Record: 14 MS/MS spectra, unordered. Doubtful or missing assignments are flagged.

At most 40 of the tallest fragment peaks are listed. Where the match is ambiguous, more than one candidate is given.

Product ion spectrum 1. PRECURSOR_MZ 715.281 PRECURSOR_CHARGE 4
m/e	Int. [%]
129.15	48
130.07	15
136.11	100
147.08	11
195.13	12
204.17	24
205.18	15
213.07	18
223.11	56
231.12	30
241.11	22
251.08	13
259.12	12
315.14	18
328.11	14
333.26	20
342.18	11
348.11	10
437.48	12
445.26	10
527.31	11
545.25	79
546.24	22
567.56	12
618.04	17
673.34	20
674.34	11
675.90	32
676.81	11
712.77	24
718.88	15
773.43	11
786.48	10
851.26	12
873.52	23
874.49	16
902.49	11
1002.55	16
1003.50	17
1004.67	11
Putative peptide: EESYES(ph)SGEHES(ph)LTMESLKPDEGK
Probability: 20%
Competing matches: EESYESS(ph)GEHES(ph)LTMESLKPDEGK [15%]; EES(ph)YESSGEHES(ph)LTMESLKPDEGK [15%]; EESYES(ph)S(ph)GEHESLTMESLKPDEGK [15%]
Too few site-determining ions to place the modification firmly.
Fragment assignments for the first candidate: 129.15 y1-18; 136.11 immonium Y; 147.08 y1; 204.17 y2; 231.12 a2; 241.11 b2-18; 259.12 b2; 315.14 y3-18; 328.11 b3-18; 333.26 y3; 437.48 y8^2; 527.31 y5-18; 545.25 y5; 546.24 y5 M+1; 567.56 y10^2; 618.04 y11^2; 673.34 y6; 773.43 y14-98^2; 786.48 y7; 851.26 b8-98; 873.52 y8; 874.49 y8 M+1; 1002.55 y9

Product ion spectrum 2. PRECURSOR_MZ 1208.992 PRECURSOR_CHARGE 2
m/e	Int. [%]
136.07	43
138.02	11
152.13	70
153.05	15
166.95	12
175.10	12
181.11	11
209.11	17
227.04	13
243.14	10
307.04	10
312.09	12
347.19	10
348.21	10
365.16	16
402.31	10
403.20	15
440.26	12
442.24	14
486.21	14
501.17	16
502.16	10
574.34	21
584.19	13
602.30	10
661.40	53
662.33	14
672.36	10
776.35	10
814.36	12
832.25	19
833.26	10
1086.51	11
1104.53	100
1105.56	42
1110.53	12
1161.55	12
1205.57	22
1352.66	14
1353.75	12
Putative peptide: unidentified

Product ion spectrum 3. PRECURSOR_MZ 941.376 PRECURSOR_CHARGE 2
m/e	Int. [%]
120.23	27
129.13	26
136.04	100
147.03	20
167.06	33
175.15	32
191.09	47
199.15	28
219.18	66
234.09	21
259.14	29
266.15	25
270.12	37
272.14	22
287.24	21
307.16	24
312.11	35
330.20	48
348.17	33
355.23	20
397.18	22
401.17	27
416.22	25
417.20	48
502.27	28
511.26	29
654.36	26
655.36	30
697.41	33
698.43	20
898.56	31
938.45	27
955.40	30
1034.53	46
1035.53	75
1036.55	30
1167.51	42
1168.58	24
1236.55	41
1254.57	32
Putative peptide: FAES(ph)LPSDEEGENYSK
Probability: 65%
Competing matches: FAESLPS(ph)DEEGENYSK [35%]
Too few site-determining ions to place the modification firmly.
Fragment assignments for the first candidate: 129.13 y1-18; 136.04 immonium Y; 147.03 y1; 191.09 a2; 219.18 b2; 234.09 y2; 330.20 b3-18; 348.17 b3; 397.18 y3; 417.20 b4-98; 511.26 y4; 697.41 y6; 938.45 y8-17; 955.40 y8; 1167.51 b10-18; 1168.58 b10-18 M+1; 1254.57 y11

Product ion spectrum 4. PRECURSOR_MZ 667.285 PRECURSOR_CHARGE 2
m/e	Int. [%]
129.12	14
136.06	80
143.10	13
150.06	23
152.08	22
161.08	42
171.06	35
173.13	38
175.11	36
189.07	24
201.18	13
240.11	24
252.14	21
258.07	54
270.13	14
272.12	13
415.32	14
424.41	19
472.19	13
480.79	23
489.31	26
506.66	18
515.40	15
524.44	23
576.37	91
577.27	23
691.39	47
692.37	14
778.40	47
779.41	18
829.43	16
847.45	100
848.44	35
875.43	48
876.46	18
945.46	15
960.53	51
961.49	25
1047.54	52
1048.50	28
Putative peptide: TSSLS(ph)SDSSNLR
Probability: 95%
PTMs: phosphorylation on S5
Explained intensity: 69%
Fragment assignments: 161.08 a2; 171.06 b2-18; 175.11 y1; 189.07 b2; 258.07 b3-18; 270.13 y2-18; 424.41 y8-98^2; 472.19 y4-17; 480.79 y9-98^2; 489.31 y4; 524.44 y10-98^2; 576.37 y5; 577.27 y5 M+1; 691.39 y6; 692.37 y6 M+1; 778.40 y7; 779.41 y7 M+1; 847.45 y8-98; 848.44 y8-98 M+1; 945.46 y8; 960.53 y9-98; 961.49 y9-98 M+1; 1047.54 y10-98; 1048.50 y10-98 M+1

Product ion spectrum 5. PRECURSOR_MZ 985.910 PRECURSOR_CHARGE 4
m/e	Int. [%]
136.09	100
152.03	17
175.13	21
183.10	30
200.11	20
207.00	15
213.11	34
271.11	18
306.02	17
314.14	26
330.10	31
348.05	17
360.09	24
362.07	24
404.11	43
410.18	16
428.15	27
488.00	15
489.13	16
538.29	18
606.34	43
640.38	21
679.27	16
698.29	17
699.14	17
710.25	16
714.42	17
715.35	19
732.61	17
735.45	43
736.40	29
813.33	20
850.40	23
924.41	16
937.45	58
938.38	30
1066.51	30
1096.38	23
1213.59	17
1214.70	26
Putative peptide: no confident match

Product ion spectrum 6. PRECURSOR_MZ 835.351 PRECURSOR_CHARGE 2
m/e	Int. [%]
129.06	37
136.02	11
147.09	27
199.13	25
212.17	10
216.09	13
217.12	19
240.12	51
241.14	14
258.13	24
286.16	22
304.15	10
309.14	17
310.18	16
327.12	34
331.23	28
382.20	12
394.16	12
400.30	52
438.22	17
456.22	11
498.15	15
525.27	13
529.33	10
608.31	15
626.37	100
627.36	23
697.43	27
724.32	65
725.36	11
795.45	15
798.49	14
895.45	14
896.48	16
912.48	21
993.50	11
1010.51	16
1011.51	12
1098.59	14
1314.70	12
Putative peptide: EQSESVNTAPES(ph)PSK
Probability: 95%
PTMs: phosphorylation on S12
Explained intensity: 72%
Fragment assignments: 129.06 y1-18; 147.09 y1; 216.09 y2-18; 217.12 y2-17; 240.12 b2-18; 258.13 b2; 327.12 b3-18; 331.23 y3; 400.30 y4-98; 456.22 b4-18; 498.15 y4; 529.33 y5-98; 626.37 y6-98; 697.43 y7-98; 724.32 y6; 725.36 y6 M+1; 795.45 y7; 798.49 y8-98; 896.48 y8; 912.48 y9-98; 993.50 y9-17; 1010.51 y9; 1098.59 y11-98; 1314.70 y13-98

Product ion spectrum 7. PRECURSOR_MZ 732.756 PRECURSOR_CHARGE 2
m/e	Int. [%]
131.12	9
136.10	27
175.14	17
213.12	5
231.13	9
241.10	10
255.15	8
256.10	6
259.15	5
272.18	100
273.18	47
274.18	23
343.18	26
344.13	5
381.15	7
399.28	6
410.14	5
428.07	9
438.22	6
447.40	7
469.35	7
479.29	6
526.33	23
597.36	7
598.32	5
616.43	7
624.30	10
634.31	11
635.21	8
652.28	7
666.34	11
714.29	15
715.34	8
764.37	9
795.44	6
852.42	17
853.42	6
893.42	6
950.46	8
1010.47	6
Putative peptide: EEGTGES(ph)AGGS(ph)PAR
Probability: 95%
PTMs: phosphorylation on S7 and phosphorylation on S11
Explained intensity: 29%
Fragment assignments: 175.14 y1; 231.13 a2; 241.10 b2-18; 259.15 b2; 343.18 y3; 399.28 b4-18; 447.40 y9-98^2; 469.35 y5-98; 526.33 y6-98; 597.36 y7-98; 624.30 y6; 764.37 y8-98; 893.42 y9-98; 950.46 y10-98

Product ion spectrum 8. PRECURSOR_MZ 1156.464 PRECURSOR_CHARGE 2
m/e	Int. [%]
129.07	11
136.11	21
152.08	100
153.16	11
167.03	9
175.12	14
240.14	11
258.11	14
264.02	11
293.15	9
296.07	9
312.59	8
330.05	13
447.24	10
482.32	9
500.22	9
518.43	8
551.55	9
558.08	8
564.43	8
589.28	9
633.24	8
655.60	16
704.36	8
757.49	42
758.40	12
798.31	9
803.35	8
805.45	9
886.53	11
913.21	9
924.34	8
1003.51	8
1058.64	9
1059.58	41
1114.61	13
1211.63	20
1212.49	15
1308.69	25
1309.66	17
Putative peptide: unknown

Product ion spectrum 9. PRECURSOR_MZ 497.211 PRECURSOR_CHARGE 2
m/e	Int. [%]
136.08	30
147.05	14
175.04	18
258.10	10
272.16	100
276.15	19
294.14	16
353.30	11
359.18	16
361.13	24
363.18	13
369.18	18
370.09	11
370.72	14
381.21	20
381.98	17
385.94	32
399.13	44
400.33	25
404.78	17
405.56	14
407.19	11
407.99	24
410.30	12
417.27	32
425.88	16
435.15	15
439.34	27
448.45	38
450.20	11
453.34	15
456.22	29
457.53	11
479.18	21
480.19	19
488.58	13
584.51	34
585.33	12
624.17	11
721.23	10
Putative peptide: SSHKDS(ph)PR
Probability: 90%
Competing matches: SS(ph)HKDSPR [10%]
Too few site-determining ions to place the modification firmly.
PTMs: phosphorylation on S6
Explained intensity: 33%
Fragment assignments for the first candidate: 147.05 a2; 175.04 b2 or y1; 272.16 y2; 294.14 b3-18; 410.30 y6^2 or b7^2; 439.34 y3; 448.45 precursor-98^2; 456.22 y4-98; 624.17 b6-98; 721.23 b7-98 or y6-98

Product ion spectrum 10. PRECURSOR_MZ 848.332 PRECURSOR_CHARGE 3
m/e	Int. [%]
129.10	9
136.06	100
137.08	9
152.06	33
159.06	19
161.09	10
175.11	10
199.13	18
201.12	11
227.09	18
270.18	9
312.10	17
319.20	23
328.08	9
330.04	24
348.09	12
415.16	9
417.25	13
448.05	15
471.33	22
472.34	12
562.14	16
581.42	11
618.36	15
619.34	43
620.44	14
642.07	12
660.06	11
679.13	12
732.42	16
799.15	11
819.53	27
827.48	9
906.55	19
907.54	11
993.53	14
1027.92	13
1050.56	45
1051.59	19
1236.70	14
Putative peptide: STPES(ph)GES(ph)DKESVGSSSLGNEGSR
Probability: 20%
Competing matches: S(ph)T(ph)PESGESDKESVGSSSLGNEGSR [15%]; ST(ph)PESGES(ph)DKESVGSSSLGNEGSR [15%]; ST(ph)PES(ph)GESDKESVGSSSLGNEGSR [15%]
Too few site-determining ions to place the modification firmly.
Fragment assignments for the first candidate: 161.09 a2; 175.11 y1; 319.20 y3; 415.16 b4; 448.05 y4; 562.14 y5; 619.34 y6; 620.44 y6 M+1; 732.42 y7; 819.53 y8 or b15^2; 906.55 y9 or b17^2; 993.53 y10; 1050.56 y11; 1051.59 y11 M+1; 1236.70 y13

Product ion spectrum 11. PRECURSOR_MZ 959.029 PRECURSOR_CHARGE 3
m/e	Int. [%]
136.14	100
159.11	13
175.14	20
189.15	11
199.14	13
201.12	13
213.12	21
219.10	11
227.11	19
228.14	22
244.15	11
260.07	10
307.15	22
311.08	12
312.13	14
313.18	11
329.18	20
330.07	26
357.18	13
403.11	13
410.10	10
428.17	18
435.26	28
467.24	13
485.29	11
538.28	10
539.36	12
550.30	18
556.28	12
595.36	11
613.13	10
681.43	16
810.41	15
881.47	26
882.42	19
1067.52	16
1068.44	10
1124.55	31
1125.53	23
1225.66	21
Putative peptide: VQEAQDS(ph)DS(ph)DTEGGATGGEAEMDFLR
Probability: 35%
Competing matches: VQEAQDSDS(ph)DT(ph)EGGATGGEAEMDFLR [30%]; VQEAQDS(ph)DSDT(ph)EGGATGGEAEMDFLR [30%]
Too few site-determining ions to place the modification firmly.
Fragment assignments for the first candidate: 175.14 y1; 228.14 b2; 329.18 a3; 357.18 b3; 428.17 b4; 435.26 y3; 538.28 b5-18; 539.36 b5-17; 550.30 y4; 556.28 b5; 681.43 y5; 810.41 y6; 881.47 y7; 882.42 y7 M+1; 1067.52 y9; 1068.44 y9 M+1; 1124.55 y10; 1125.53 y10 M+1; 1225.66 y11

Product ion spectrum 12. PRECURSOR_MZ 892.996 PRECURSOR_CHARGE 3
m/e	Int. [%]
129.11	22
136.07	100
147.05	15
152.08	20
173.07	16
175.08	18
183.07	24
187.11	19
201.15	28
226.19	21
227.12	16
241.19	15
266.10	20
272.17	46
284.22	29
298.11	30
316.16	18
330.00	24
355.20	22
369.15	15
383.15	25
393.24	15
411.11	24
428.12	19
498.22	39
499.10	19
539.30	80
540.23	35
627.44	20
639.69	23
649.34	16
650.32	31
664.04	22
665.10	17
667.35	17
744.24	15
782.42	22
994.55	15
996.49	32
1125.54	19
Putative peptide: EADIDSS(ph)DES(ph)DVEEDVDQPSAHK
Probability: 35%
Competing matches: EADIDS(ph)S(ph)DESDVEEDVDQPSAHK [30%]; EADIDS(ph)SDES(ph)DVEEDVDQPSAHK [30%]
Too few site-determining ions to place the modification firmly.
Fragment assignments for the first candidate: 129.11 y1-18; 147.05 y1; 173.07 a2; 183.07 b2-18; 201.15 b2; 266.10 y2-18; 284.22 y2; 298.11 b3-18; 316.16 b3; 355.20 y3; 411.11 b4-18; 539.30 y5; 540.23 y5 M+1; 649.34 y6-18; 650.32 y6-17 or y17-98^3; 667.35 y6; 782.42 y7; 996.49 y9; 1125.54 y10

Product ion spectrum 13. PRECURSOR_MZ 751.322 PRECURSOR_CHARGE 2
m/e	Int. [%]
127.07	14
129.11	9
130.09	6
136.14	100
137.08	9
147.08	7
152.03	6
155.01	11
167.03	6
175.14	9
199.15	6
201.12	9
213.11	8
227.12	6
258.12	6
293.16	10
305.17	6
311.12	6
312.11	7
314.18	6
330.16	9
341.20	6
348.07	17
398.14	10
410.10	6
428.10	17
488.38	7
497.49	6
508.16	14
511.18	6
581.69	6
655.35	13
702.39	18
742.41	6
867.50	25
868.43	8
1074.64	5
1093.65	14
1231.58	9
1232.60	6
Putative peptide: GPSS(ph)PEPDFSVFR
Probability: 90%
Competing matches: GPS(ph)SPEPDFSVFR [5%]
Too few site-determining ions to place the modification firmly.
PTMs: phosphorylation on S4
Explained intensity: 33%
Fragment assignments for the first candidate: 127.07 a2; 155.01 b2; 175.14 y1; 305.17 y2-17; 311.12 b4-98; 508.16 y4; 581.69 y10-98^2; 655.35 y5; 702.39 precursor-98^2; 742.41 precursor-18^2; 867.50 y7; 868.43 y7 M+1; 1093.65 y9

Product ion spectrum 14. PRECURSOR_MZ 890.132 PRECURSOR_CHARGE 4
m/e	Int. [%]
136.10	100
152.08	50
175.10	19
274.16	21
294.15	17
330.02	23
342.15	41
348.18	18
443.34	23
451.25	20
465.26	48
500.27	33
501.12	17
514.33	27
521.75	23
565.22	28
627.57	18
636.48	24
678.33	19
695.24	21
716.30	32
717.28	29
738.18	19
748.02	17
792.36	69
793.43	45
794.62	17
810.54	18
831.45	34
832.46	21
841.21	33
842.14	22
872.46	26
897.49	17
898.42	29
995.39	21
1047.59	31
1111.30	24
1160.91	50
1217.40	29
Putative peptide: no reliable match

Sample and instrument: Biological source: Mus musculus. Instrument | Orbitrap Fusion Lumos. Fragments were measured at unit resolution, so match them within 0.5 m/z.